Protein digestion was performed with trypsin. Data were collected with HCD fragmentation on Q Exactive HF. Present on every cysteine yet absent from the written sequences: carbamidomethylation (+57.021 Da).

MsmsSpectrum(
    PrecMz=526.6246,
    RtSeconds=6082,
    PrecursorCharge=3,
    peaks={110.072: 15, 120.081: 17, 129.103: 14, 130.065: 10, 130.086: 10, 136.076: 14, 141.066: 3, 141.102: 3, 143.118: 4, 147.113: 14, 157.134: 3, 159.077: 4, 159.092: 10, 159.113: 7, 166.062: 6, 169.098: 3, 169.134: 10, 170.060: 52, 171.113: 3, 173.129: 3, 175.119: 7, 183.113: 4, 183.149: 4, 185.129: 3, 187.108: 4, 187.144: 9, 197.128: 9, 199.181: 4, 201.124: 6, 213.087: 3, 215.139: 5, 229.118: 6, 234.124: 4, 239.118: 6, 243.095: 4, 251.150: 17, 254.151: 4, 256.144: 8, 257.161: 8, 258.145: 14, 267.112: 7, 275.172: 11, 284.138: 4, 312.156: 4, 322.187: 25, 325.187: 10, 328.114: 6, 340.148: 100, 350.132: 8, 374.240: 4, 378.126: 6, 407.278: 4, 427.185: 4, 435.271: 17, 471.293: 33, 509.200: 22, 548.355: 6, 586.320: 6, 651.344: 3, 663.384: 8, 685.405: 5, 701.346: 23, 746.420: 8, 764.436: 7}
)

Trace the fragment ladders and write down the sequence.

Neutral precursor mass: 1576.852 Da, from m/z 526.6246 at charge 3+.

y ladder, starting at 19.018 for water plus a proton, read from the C-terminus:
y1 147.113: +128.095 = K
y2 275.172: +128.059 = Q
y3 374.240: +99.068 = V
y4 471.293: +97.053 = P
y5 586.320: +115.027 = D
y6 701.346: +115.026 = D
Mass difference, last y ion to MH+: 876.51 = residues not identified by this step

Beginning at a proton (1.007), read the b ions from the N-terminus:
b2 251.150: +250.143 = tentatively H + L/I, order unknown
b3 322.187: +71.037 = A
b4 435.271: +113.084 = L/I
b5 548.355: +113.084 = L/I
b6 663.384: +115.029 = D
b7 764.436: +101.052 = T

Across the two ladders, b 764.436 to the complement of y 701.346: 113.08 = L/I

Result: [250.143]ALLDTLDDPVQK, incomplete where a mass is shown. Leu and Ile weigh the same, so both are written L.

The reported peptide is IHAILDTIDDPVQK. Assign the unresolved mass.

IH accounts for the 250.143 gap (calc. 250.143).
Whole peptide: calculated 1576.846 Da, measured 1576.852.

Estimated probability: 0.99
Explained peaks: 471.293 y4; 322.187 b3; 701.346 y6; 435.271 b4; 251.150 b2; 110.072 immonium H; 258.145 y2-NH3; 147.113 y1; 129.103 y1-H2O; 275.172 y2; 325.187 int. PVQ; 130.086 y1-NH3; 663.384 b6; 746.420 b7-H2O; 257.161 y2-H2O; 764.436 b7; 328.114 int. DDP; 548.355 b5; 586.320 y5; 427.185 int. DDPV; 407.278 a4; 312.156 int. DPV; 374.240 y3